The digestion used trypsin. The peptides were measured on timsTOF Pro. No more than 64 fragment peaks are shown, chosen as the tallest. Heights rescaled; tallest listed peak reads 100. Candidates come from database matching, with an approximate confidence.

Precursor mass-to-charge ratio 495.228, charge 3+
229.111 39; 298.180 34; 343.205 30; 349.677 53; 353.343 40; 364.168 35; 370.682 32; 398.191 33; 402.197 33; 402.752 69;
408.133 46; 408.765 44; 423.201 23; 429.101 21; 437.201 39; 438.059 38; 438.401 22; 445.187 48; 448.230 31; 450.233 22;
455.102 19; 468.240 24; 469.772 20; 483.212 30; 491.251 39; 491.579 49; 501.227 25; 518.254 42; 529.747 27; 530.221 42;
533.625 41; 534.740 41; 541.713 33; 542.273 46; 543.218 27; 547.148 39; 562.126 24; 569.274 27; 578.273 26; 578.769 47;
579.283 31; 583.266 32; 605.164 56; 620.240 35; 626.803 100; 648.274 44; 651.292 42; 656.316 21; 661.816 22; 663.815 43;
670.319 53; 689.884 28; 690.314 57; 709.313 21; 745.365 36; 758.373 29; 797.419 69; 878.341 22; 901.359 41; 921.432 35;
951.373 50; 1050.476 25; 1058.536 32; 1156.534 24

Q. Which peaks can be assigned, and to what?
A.
626.80 → y9++
690.31 → y11-NH3++
670.32 → y10++
437.20 → b8++
921.43 → y6
370.68 → y5-H2O++
448.23 → y3
758.37 → y5
529.75 → y7++
569.27 → y8-H2O++
578.27 → y8++
661.82 → y10-NH3++

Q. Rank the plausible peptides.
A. SGSPPHYFYWSR (prob. 99%)

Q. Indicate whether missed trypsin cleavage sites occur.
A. No, none.